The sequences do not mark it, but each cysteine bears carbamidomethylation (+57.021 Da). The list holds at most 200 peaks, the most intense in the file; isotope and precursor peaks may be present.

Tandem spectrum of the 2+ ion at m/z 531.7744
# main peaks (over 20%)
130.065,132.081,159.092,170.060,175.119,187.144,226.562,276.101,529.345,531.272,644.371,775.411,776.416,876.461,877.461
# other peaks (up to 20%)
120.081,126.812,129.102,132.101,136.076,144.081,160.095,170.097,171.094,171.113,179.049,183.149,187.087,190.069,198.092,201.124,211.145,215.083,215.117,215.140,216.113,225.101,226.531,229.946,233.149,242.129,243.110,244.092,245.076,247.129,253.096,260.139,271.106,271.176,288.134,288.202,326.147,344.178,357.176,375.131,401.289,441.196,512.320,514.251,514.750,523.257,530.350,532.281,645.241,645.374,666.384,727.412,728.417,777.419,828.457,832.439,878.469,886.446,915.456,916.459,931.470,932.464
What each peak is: 175.119 y1; 288.202 y2; 401.289 y3; 529.345 y4; 644.371 y5; 775.411 y6; 876.461 y7; 288.134 b2; 271.176 y2-NH3; 512.320 y4-NH3; 260.139 a2; 523.257 precursor-NH3²⁺; 244.092 internal DQ; 357.176 internal DQI; 375.131 internal MDQ; 159.092 W immonium; 160.095 W immonium M+1; 530.350 y4 M+1; 645.374 y5 M+1; 776.416 y6 M+1; 777.419 y6 M+2; 877.461 y7 M+1; 878.469 y7 M+2
Putative peptide: WTMDQILR
Match confidence: near certain
Mods: none
Theoretical neutral mass: 1061.5328 Da
Intensity explained: 49%
Protein match: Aldo/keto reductase (CBS1_02535, A0ABX5QQV1)
Location: 133-140
Taxon: Fervidobacterium changbaicum
Termini: one end was not made by the enzyme
Order not fixed by the main ion series: none

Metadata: The sample was sourced from Fervidobacterium changbaicum. Experimental condition: strain: CBS-1; genome: CP026721. The sample was digested using trypsin. Measured on Orbitrap Exploris 480.